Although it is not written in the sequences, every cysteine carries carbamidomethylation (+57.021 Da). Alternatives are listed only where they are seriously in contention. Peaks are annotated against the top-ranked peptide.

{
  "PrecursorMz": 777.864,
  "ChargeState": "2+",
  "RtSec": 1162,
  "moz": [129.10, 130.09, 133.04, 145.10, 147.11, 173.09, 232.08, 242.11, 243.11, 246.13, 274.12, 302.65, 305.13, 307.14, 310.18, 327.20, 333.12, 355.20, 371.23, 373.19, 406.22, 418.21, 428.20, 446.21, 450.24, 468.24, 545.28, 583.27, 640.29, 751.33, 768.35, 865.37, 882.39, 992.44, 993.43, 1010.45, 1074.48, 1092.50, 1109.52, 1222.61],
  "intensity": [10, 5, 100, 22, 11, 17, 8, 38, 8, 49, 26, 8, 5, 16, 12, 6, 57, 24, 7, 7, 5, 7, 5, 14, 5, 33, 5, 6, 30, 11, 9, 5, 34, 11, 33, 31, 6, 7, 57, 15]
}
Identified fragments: 129.10 = y1-18, 130.09 = y1-17, 133.04 = immonium C(cam), 145.10 = a2, 147.11 = y1, 173.09 = b2, 232.08 = int. AC, 243.11 = int. QN, 246.13 = int. CI-28, 274.12 = int. CI, 305.13 = a3, 310.18 = y2, 333.12 = b3, 373.19 = int. CIV, 418.21 = a4, 428.20 = b4-18, 446.21 = b4, 450.24 = y4-18, 468.24 = y4, 545.28 = b5, 583.27 = y5, 640.29 = y6, 751.33 = y7-17, 768.35 = y7, 865.37 = y8-17, 882.39 = y8, 992.44 = y9-18, 993.43 = y9-17, 1010.45 = y9, 1092.50 = y10-17, 1109.52 = y10, 1222.61 = y11
Top hit: TACIVQNQGDGTYK
ID confidence: confident
Molecular formula: C64H103N19O24S; Calculated monoisotopic mass: 1553.7144 Da; Share of listed intensity explained: 86%; Backbone bonds with an ion: 11 of 13; Precursor neutral mass: 1553.713 Da

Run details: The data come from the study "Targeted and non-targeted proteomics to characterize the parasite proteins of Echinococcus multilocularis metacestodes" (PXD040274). The sample was taken from Echinococcus multilocularis. The sample: material: metacestode vesicle tissue; method: nanoLC C18, Q Exactive, data-dependent label-free. Digestion enzyme: trypsin. The technique used to fragment the peptides was HCD.